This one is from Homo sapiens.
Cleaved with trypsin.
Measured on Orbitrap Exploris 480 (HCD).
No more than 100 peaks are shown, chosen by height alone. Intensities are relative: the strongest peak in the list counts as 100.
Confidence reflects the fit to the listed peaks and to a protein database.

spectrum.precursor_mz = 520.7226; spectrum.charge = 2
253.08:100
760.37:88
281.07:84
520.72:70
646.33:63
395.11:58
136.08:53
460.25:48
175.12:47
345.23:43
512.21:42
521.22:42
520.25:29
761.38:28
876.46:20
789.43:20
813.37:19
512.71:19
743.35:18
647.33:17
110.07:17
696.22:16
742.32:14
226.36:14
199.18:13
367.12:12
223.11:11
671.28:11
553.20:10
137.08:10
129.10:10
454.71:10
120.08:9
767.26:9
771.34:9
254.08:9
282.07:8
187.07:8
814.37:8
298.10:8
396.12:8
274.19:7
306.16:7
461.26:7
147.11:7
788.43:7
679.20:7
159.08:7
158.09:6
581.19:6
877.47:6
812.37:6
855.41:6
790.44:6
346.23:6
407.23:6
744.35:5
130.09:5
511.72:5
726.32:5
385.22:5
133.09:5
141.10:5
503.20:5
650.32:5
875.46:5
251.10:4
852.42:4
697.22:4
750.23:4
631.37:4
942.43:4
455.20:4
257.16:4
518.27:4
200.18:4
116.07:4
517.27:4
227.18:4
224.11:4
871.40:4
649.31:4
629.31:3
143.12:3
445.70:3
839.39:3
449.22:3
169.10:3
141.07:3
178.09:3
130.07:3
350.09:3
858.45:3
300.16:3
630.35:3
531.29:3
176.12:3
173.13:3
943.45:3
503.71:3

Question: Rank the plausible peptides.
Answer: C[+39.9949]HNWDAVR
Reliability: 90%

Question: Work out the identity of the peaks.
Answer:
175.12	y(1)
274.19	y(2)
345.23	y(3)
460.25	y(4)
646.33	y(5)
760.37	y(6)
449.22	y(7) 2+
281.07	b(2)
395.11	b(3)
581.19	b(4)
696.22	b(5)
767.26	b(6)
158.09	y(1)-NH3
257.16	y(2)-NH3
629.31	y(5)-NH3
743.35	y(6)-NH3
679.20	b(5)-NH3
750.23	b(6)-NH3
253.08	a(2)
367.12	a(3)
553.20	a(4)
511.72	p-H2O 2+
512.21	p-NH3 2+
520.72	p 2+
159.08	DA-CO internal
187.07	DA internal
110.07	Imm-H
176.12	y(1) isotope
254.08	a(2) isotope
282.07	b(2) isotope
346.23	y(3) isotope
396.12	b(3) isotope
461.26	y(4) isotope
512.71	p-NH3 2+ isotope
521.22	p 2+ isotope
647.33	y(5) isotope
697.22	b(5) isotope
744.35	y(6)-NH3 isotope
761.38	y(6) isotope

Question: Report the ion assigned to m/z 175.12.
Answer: You are looking at y(1) at m/z 175.12, which corresponds to the last residue (R), charge 1+.